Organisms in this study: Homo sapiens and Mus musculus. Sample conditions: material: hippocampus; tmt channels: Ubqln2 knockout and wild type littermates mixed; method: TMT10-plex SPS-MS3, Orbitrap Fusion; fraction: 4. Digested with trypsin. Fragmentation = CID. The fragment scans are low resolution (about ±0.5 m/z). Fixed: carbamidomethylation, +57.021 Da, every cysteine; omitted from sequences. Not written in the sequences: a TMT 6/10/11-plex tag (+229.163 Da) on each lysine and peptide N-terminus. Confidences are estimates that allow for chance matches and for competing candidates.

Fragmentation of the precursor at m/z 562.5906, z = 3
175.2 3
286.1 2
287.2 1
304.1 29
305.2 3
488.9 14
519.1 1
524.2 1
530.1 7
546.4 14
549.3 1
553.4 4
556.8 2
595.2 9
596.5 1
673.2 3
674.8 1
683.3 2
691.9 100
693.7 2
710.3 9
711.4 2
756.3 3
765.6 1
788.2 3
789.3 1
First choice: YSDDGNRETDER (fairly high, 90%)
Formula: C64[13C]4H105N20[15N]O29
Calculated monoisotopic mass: 1684.7492 Da
Precursor mass error: +0.5 ppm
Bond coverage: 4 of 11
Protein match: RAB11-binding protein RELCH (Relch, Q148V7)
Residues: 192-203
Species: Mus musculus
Residues the ladder does not order: Y1-D3, G5-D10
Ion assignments: y(1) 175.2 | y(2) 304.1 | y(8)^2+ 488.9 | y(9)^2+ 546.4 | b(3) 595.2 | b(4) 710.3 | b(10)^2+ 691.9 | b(11)^2+ 756.3 | y(6)-NH3 788.2 | b(4) iso1 711.4 | y(6)-NH3 iso1 789.3